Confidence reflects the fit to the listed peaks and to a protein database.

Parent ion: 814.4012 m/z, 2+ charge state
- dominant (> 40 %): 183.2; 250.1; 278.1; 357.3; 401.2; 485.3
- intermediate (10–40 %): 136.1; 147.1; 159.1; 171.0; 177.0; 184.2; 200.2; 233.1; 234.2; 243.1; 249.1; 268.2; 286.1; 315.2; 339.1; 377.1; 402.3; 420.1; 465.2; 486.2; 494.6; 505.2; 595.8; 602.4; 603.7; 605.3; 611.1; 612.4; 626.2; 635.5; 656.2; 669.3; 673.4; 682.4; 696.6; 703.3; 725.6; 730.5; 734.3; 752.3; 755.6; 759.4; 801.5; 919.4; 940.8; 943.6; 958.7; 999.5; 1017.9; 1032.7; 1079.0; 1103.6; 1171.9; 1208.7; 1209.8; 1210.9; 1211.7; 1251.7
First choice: NYVDEIKGIASNFTG
Confidence: 99%
Elemental formula: C72H110N18O25; Mass error: -0.7 ppm; Explained intensity: 27%; Cleavages seen: 8 of 14; From protein: Peptidase C45 acyl-coenzyme A:6-aminopenicillanic acid acyl-transferase (Ccel_3232, B8I0W6); Location: 107-121; Observed mass: 1626.788 Da; Specificity: one end was not made by the enzyme
Explained peaks: 177.0 y2, 1251.7 y12, 626.2 y12^2, 278.1 b2, 377.1 b3, 734.3 b6, 919.4 b8, 1032.7 b9, 1103.6 b10, 595.8 b11^2, 159.1 y2-H2O, 420.1 y4-H2O, 250.1 a2, 136.1 imm. Y

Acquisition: The sample: organism: Ruminiclostridium cellulolyticum + Desulfovibrio vulgaris + Methanospirillum hungatei + Methanosaeta concilii; strain: H10 + Hildenborough + JF-1 + GP6; material: cells (quad-culture cell pellet); medium: modified VM medium with 10 g/L cellulose. The enzyme used for digestion was trypsin. How were the spectra acquired? On LTQ Orbitrap Elite, using HCD. Low-resolution MS/MS; allow 0.5 m/z on fragment masses.